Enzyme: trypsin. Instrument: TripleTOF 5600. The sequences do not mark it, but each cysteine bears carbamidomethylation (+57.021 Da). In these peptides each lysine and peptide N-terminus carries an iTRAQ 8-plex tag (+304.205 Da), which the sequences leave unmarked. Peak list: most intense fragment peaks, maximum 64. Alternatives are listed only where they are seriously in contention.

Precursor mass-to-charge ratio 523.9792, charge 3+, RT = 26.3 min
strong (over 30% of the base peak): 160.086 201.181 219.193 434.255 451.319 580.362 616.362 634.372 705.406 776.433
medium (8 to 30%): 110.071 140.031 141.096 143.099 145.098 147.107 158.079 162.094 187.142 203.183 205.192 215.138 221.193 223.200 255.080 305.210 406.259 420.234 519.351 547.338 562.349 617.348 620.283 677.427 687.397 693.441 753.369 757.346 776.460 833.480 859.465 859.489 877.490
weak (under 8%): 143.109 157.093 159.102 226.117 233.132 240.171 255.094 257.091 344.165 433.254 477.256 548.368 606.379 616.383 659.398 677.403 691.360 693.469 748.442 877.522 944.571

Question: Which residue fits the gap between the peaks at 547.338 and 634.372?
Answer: gap=87.034; residue=serine (S); residue mass=87.032

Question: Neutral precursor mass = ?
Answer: It comes to 1568.916 Da, via (m/z − 1.00728) × 3.

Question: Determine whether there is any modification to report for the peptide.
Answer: No, nothing to report.

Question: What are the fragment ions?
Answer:
  451.319 y1 +K
  580.362 y2 +E
  693.441 y3 +L
  434.255 b1 +E
  547.338 b2 +L
  634.372 b3 +S
  705.406 b4 +A
  776.433 b5 +A
  877.490 b6 +T
  562.349 y2-18
  616.362 b3-18
  687.397 b4-18
  859.489 b6-18
  406.259 a1
  519.351 a2
  606.379 a3
  187.142 internal-TL-28
  215.138 internal-TL
  305.210 tag ion

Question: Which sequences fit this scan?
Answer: ELSAATLEK 99%